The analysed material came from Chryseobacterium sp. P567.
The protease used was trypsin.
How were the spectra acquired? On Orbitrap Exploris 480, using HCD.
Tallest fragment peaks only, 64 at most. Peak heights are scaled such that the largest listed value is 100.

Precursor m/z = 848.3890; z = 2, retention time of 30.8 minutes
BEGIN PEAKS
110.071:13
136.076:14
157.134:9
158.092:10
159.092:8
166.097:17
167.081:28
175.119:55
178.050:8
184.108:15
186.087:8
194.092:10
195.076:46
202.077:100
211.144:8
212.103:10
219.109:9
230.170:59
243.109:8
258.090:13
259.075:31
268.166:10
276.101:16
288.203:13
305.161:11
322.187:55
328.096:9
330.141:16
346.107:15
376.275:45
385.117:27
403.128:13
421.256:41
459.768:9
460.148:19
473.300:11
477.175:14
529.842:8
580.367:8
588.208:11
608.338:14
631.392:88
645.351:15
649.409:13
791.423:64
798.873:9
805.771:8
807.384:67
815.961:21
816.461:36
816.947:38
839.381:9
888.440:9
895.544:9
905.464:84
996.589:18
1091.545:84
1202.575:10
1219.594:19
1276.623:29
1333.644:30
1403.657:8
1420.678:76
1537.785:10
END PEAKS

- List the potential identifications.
  QM[Oxidation]SGGQWNC[Carbamidomethyl]PIVFR [almost certain, 99%]

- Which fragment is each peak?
  158.09: y1-NH3, 159.09: imm. W, 175.12: y1, 186.09: int. GQ, 211.14: int. PI, 212.10: b2-CH4SO, 243.11: int. GGQ, 258.09: b2-H2O, 259.08: b2-NH3, 276.10: b2, 305.16: y2-NH3, 322.19: y2, 330.14: int. SGGQ, 346.11: b3-NH3, 403.13: b4-NH3, 421.26: y3, 460.15: b5-NH3, 477.18: b5, 588.21: b6-NH3, 631.39: y5, 791.42: y6, 839.38: parent-H2O++, 888.44: y7-NH3, 905.46: y7, 1091.55: y8, 1202.58: y9-NH3, 1219.59: y9, 1276.62: y10, 1333.64: y11, 1403.66: y12-NH3, 1420.68: y12

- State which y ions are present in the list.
  y1, y2, y3, y5, y6, y7, y8, y9, y10, y11 and y12.

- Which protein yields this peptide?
  Pyruvate dehydrogenase complex E1 component subunit beta (EG352_10805, A0AAD0YWH7, Chryseobacterium indologenes), residues 103 to 116; it is shared, with other genes numbering 3.